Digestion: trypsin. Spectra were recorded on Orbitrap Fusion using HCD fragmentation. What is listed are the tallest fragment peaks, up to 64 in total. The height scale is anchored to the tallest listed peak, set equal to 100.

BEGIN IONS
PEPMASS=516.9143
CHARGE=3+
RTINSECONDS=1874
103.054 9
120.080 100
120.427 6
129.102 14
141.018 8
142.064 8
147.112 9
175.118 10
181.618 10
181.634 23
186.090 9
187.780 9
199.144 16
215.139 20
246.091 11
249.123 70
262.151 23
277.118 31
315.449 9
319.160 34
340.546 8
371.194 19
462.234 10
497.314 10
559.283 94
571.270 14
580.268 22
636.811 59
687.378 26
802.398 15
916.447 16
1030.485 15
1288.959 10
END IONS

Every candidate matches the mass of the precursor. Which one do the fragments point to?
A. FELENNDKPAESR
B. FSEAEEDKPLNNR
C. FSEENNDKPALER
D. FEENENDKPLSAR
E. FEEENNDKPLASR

Option A: FELENNDKPAESR.

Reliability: confident, 99%
Peak annotations:
- 120.080: immonium F
- 175.118: y1
- 249.123: a2
- 262.151: y2
- 277.118: b2
- 462.234: y4
- 559.283: y5
- 580.268: y10++
- 636.811: y11++
- 687.378: y6
- 802.398: y7
- 916.447: y8
- 1030.485: y9